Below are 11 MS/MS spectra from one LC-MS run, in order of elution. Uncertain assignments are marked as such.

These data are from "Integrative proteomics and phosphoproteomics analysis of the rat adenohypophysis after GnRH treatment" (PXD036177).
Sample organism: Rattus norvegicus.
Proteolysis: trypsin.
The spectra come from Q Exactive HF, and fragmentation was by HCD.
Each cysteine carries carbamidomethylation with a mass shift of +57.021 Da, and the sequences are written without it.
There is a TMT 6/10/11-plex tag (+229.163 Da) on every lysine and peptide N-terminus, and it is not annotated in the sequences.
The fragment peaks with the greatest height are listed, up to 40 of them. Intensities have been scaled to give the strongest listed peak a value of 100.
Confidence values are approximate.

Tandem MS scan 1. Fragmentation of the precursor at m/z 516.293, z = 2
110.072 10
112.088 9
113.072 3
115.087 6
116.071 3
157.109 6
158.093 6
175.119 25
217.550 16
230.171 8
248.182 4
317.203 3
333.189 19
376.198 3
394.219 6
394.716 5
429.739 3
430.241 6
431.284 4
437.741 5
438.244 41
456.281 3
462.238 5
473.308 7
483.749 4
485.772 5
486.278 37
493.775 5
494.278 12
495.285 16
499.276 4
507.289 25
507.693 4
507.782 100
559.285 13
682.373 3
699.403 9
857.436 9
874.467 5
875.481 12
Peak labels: 112.088 -> imm(R-NH3), 157.109 -> y_1-H2O, 158.093 -> y_1-NH3, 175.119 -> y_1, 230.171 -> tag ion, 317.203 -> b_1, 333.189 -> y_3, 456.281 -> b_2-NH3, 473.308 -> b_2, 507.289 -> p-H2O^2+, 507.782 -> p-NH3^2+, 559.285 -> y_5, 682.373 -> b_4-NH3, 699.403 -> b_4
Match: SRPETGR 0.98
Calculated mass: 1030.5722 Da

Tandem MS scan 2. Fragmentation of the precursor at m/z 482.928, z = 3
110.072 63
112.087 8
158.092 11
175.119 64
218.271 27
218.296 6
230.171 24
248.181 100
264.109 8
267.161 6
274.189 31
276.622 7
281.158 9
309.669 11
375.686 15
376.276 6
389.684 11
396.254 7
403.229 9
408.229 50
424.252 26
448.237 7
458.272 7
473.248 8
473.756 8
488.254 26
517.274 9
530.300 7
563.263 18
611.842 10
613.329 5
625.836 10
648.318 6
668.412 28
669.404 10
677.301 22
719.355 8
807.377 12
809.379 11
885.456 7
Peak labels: 110.072 -> imm(H), 112.087 -> imm(R-NH3), 158.092 -> y_1-NH3, 175.119 -> y_1, 230.171 -> tag ion, 281.158 -> b_3^2+, 309.669 -> b_4^2+, 389.684 -> b_5^2+, 396.254 -> a_2, 424.252 -> b_2, 458.272 -> y_4, 668.412 -> y_6, 885.456 -> y_8
Match: GHHGCPLVSPR selected as M+1 0.99
Calculated mass: 1444.7560 Da | From protein: Abhydrolase domain containing 15 (Abhd15, A0ABK0LZK2)

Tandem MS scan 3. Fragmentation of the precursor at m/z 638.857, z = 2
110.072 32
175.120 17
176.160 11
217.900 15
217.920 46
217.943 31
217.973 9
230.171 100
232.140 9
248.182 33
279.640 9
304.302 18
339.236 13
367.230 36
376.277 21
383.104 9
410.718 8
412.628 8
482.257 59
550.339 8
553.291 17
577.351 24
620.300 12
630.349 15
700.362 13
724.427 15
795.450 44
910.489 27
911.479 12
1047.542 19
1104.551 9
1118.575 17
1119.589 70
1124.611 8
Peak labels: 110.072 -> imm(H), 230.171 -> tag ion, 339.236 -> a_1, 367.230 -> b_1, 376.277 -> y_1, 482.257 -> b_2, 553.291 -> b_3, 577.351 -> y_3, 630.349 -> p-NH3^2+, 700.362 -> b_4, 724.427 -> y_4, 795.450 -> y_5, 910.489 -> y_6
Match: HN(+0.98)AFSNK 0.99
Calculated mass: 1275.6977 Da | From protein: Secretogranin-1 (Chgb, O35314)

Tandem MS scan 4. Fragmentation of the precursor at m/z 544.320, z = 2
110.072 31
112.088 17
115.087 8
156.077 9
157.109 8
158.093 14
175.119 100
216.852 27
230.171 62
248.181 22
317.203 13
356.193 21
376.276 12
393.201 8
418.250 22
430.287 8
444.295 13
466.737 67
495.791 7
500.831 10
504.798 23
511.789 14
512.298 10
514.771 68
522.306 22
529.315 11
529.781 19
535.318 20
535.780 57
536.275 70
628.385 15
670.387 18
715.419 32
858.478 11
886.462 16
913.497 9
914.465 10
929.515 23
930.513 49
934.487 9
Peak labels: 112.088 -> imm(R-NH3), 157.109 -> y_1-H2O, 158.093 -> y_1-NH3, 175.119 -> y_1, 230.171 -> tag ion, 317.203 -> b_1, 356.193 -> y_3-NH3, 418.250 -> b_2, 535.318 -> p-H2O^2+, 628.385 -> b_4, 670.387 -> y_6, 715.419 -> b_5
Match: STPLSPTR 0.99
Calculated mass: 1086.6236 Da | From protein: Prelamin-A/C (Lmna, P48679)

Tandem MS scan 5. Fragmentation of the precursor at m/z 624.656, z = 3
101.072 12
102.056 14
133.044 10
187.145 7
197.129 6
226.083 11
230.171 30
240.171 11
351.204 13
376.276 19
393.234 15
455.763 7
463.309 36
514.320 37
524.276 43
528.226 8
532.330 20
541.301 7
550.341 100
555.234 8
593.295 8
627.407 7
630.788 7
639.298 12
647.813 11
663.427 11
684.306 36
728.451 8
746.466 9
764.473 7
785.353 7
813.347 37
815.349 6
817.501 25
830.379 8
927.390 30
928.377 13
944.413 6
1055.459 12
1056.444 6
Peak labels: no ion series assigned
Match: not identified

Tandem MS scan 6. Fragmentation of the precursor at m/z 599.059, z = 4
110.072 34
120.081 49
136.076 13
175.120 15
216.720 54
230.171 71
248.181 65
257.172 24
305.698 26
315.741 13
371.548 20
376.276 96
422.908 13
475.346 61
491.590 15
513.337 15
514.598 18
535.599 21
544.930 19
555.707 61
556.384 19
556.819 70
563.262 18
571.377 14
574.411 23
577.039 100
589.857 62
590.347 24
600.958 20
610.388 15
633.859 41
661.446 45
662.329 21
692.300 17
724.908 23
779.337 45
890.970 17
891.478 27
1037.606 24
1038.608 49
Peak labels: 110.072 -> imm(H), 120.081 -> imm(F), 175.120 -> y_1, 230.171 -> tag ion, 371.548 -> b_5^3+, 422.908 -> b_7^3+, 556.819 -> b_5^2+, 563.262 -> y_4, 633.859 -> b_7^2+, 692.300 -> y_5, 724.908 -> b_9-H2O^2+, 779.337 -> y_6
Match: LKHCDPGLSFSEEVCR selected as M+1 0.70

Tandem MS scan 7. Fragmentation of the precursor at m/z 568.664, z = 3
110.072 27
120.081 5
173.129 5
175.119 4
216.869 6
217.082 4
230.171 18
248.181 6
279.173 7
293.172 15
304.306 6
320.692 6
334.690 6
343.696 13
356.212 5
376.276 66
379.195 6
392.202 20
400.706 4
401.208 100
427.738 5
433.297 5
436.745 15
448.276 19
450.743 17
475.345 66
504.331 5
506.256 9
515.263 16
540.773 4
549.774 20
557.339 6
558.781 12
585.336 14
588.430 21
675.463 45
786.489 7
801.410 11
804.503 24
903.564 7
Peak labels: 110.072 -> imm(H), 120.081 -> imm(F), 217.082 -> internal-TN(+0.98), 230.171 -> tag ion, 293.172 -> b_3^2+, 334.690 -> b_4-H2O^2+, 343.696 -> b_4^2+, 376.276 -> y_1, 392.202 -> b_5-H2O^2+, 401.208 -> b_5^2+, 448.276 -> b_2, 450.743 -> b_6^2+, 475.345 -> y_2, 506.256 -> b_7-H2O^2+, 515.263 -> b_7^2+, 549.774 -> b_8-H2O^2+, 557.339 -> a_3, 558.781 -> b_8^2+, 585.336 -> b_3, 588.430 -> y_3, 675.463 -> y_4, 786.489 -> y_5-H2O, 801.410 -> b_5, 804.503 -> y_5, 903.564 -> y_6
Match: FAHTN(+0.98)VESLVK 0.99
Calculated mass: 1702.9660 Da | From protein: Protein disulfide-isomerase A3 (Pdia3, P11598)

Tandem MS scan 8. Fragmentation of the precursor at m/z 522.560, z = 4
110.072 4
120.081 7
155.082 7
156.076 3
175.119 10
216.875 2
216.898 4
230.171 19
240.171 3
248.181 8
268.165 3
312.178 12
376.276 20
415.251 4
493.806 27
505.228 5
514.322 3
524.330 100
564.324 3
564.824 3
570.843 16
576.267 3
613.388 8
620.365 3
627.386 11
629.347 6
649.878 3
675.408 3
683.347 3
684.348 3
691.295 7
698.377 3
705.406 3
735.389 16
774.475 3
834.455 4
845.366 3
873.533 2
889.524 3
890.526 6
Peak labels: 120.081 -> imm(F), 230.171 -> tag ion, 268.165 -> internal-PGL, 376.276 -> y_1, 415.251 -> b_2, 493.806 -> b_5^2+, 514.322 -> b_3, 570.843 -> b_7^2+, 620.365 -> y_3, 627.386 -> b_8^2+, 629.347 -> b_4, 735.389 -> y_4, 834.455 -> y_5
Match: ANVDKPGLVDD(-18.01)FK 0.70; alternatively ANVDKPGLVD(-18.01)DFK 0.15

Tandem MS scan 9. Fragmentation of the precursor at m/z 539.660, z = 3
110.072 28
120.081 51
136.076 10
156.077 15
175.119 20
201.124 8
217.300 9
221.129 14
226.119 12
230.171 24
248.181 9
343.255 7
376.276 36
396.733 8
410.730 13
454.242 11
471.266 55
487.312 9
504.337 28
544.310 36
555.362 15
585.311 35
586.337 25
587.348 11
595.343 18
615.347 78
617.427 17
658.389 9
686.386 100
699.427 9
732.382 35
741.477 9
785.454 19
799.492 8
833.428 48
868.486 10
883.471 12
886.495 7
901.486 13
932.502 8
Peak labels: 230.171 -> tag ion, 376.276 -> y_1, 487.312 -> y_2-NH3, 504.337 -> y_2, 586.337 -> b_3, 617.427 -> y_3, 699.427 -> b_4, 883.471 -> b_6-H2O, 901.486 -> b_6
Match: QIDLN(+0.98)SVLQK 0.95
Calculated mass: 1615.9551 Da

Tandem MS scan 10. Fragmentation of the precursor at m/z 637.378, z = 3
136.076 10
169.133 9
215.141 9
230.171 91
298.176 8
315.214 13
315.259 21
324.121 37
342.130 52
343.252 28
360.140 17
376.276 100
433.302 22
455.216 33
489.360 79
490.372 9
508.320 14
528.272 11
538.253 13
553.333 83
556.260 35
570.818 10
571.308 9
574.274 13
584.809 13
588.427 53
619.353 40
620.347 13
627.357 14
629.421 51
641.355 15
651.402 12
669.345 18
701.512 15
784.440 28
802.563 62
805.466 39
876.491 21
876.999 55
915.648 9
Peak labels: no ion series assigned
Match: unidentified

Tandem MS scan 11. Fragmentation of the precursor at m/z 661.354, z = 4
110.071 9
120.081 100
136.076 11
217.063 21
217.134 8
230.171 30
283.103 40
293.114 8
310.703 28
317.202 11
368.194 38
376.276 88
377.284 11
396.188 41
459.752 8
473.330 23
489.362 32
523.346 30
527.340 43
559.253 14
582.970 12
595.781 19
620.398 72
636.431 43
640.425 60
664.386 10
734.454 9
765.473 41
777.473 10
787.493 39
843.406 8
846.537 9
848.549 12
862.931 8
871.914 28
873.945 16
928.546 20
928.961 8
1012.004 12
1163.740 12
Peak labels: 110.071 -> imm(H), 120.081 -> imm(F), 230.171 -> tag ion, 310.703 -> y_3^2+, 317.202 -> b_1, 376.276 -> y_1, 523.346 -> y_2, 527.340 -> b_3, 620.398 -> y_3, 640.425 -> b_4, 787.493 -> b_5, 843.406 -> y_12^2+, 871.914 -> y_13^2+, 873.945 -> b_14^2+, 1012.004 -> b_16^2+
Match: SPIIFIGTGEHIDDFEPFK, carrying a sodium ion in place of a proton (+21.982 Da) at an undetermined site 0.90